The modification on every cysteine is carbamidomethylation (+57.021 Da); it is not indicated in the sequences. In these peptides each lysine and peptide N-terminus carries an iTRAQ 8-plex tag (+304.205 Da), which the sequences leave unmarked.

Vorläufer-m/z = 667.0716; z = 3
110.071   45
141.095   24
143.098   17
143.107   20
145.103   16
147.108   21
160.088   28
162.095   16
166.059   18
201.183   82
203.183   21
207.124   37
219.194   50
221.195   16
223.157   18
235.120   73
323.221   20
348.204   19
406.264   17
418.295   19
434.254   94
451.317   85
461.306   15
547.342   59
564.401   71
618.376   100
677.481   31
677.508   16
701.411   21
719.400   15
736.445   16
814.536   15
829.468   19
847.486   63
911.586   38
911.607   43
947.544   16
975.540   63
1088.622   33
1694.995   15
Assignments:
| m/z | ion |
|---|---|
| 451.317 | y1+ +K |
| 564.401 | y2+ +L |
| 677.481 | y3+ +L |
| 814.536 | y4+ +H |
| 434.254 | b1+ +E |
| 547.342 | b2+ +L |
| 618.376 | b3+ +A |
| 847.486 | b5+ +TQ |
| 975.540 | b6+ +Q |
| 1088.622 | b7+ +L |
| 701.411 | b4-H2O+ |
| 829.468 | b5-H2O+ |
| 406.264 | a1+ |
| 947.544 | a6+ |
| 207.124 | internal-PH-CO |
| 235.120 | internal-PH |
| 348.204 | internal-LPH |
| 110.071 | imm(H) |
Candidate: ELATQQLPHLLK
Est. probability: 0.99
Modified residues: only the fixed ones
Elemental formula: C77[13C]14H155N23[15N]2O24
Intensity explained: 61%
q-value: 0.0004
Species: Mus musculus
Neutral mass: 1998.193 Da

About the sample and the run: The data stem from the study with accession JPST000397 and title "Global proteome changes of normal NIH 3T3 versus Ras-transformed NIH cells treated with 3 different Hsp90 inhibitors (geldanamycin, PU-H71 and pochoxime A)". The sample was prepared from Mus musculus. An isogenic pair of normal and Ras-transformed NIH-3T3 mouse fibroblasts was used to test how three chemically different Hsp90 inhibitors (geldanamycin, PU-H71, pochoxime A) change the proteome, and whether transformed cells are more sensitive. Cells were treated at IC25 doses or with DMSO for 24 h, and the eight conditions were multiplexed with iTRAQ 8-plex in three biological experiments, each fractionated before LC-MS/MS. Conditions of this sample: material: cultured fibroblast cells; time: 24 h treatment; medium: DMEM with 10% fetal bovine serum; mixed in run: normal NIH-3T3 and Ras-transformed NIH-3T3 cells treated with vehicle (DMSO), geldanamycin, PU-H71 or pochoxime A. The digesting enzyme was trypsin. Analysis was carried out on TripleTOF 5600.